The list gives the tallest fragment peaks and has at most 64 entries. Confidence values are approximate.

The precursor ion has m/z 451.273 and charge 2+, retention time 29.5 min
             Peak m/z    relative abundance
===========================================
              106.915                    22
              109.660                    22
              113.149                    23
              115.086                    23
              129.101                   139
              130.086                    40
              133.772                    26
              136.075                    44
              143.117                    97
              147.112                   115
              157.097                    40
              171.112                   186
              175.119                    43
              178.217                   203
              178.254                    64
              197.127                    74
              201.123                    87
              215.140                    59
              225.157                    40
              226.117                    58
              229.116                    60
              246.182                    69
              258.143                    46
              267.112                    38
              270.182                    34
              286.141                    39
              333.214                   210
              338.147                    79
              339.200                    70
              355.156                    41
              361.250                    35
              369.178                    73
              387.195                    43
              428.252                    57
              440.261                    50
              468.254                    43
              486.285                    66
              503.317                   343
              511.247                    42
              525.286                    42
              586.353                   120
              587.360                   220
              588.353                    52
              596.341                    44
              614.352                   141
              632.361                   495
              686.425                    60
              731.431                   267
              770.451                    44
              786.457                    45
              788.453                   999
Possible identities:
1. LGVEGLSVK: 0.99
Calculated monoisotopic mass: 900.5280 Da
Measured neutral mass: 900.531 Da
Annotation: y1-H2O at 129.101; y1-NH3 at 130.086; a2 at 143.117; y1 at 147.112; GV internal at 157.097; b2 at 171.112; LS internal at 201.123; y4-NH3++ at 215.140; y2 at 246.182; GLS internal at 258.143; b3 at 270.182; GVE internal at 286.141; y3 at 333.214; y5 at 503.317; y6-H2O at 614.352; y6 at 632.361; y7 at 731.431; y8 at 788.453

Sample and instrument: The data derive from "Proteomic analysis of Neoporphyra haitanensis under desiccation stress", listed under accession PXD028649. Origin (species): Pyropia haitanensis. Experimental condition: material: thalli; treatment: hydrated (control). The protease here was trypsin. Peptides were fragmented with HCD and the spectra were recorded on Orbitrap Fusion Lumos.